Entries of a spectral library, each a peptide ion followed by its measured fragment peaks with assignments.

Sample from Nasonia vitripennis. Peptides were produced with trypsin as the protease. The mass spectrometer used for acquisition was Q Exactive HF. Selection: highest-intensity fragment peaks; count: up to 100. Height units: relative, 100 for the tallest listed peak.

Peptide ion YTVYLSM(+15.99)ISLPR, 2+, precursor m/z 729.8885
101.071 6
102.055 6
110.071 16
120.081 38
126.055 5
127.086 6
129.102 30
130.086 11
136.075 100 Y immonium
136.087 4
141.065 7
143.118 6
147.112 20
155.081 11
159.077 6
159.091 6
171.113 5
173.127 26
175.118 33 y1
183.149 13
185.165 6
187.071 13
187.144 28
189.086 4
192.102 30
197.128 6
199.179 21
200.139 13
201.123 32
204.134 5
211.144 4
213.160 4
214.931 6
215.139 22
227.175 12
228.133 12
230.080 5
235.143 18
237.123 40 a2
247.107 87 b2-18
249.159 18
251.148 4
255.145 5 y2-17
263.139 22
265.118 47 b2
272.171 67 y2
277.152 5
284.160 6
288.203 5
296.196 4
301.113 28
301.152 5
302.172 5
312.155 4
346.175 62 b3-18
351.167 6
360.190 5
364.186 24 b3
383.230 5
385.256 26 y3
386.203 16
388.218 11
414.196 13
447.737 13
452.217 16
468.240 6
472.287 35 y4
496.265 20
499.251 13
500.264 4
523.252 5
544.790 33
573.297 4
585.357 19
596.290 4
666.308 76
668.405 6 y6-64
681.355 5
712.297 4
732.411 12 y6
743.426 4
755.441 50 y7-64
796.389 4
797.414 22
819.438 72 y7
868.522 38 y8-64
894.466 36
932.525 49 y8
934.522 5
991.524 35
1029.527 12
1031.587 50 y9-64
1088.571 24
1090.558 4
1095.585 57 y9
1130.651 24 y10-64
1145.600 23
1194.648 18 y10
1274.635 10
1275.622 6
Chance of being right: 99%

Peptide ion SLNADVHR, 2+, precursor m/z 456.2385
69.071 1
70.066 2
72.081 5 V immonium
84.045 1
84.081 6
86.097 47 L/I immonium
87.056 13 N immonium
88.040 4 D immonium
101.071 2
110.071 5 H immonium
115.087 1
120.081 1
129.102 10
130.087 2
136.076 4
137.862 1
143.117 2
147.112 6
157.133 4
158.092 4 y1-17
171.113 1
173.128 100 a2
175.119 15 y1
186.087 5 internal NA
201.123 22 b2
228.133 1 internal LN
237.133 1 internal VH
284.169 4
304.151 2
312.177 6 y2
315.166 4 b3
347.666 4 y6-17^2+
356.180 7 y6^2+
361.697 2
398.717 2
404.207 2 y7-17^2+
411.246 18 y3
482.302 1
526.273 17 y4
597.310 17 y5
607.290 1
611.347 2
694.322 6 y6-17
711.352 30 y6
797.417 1
Chance of being right: 99%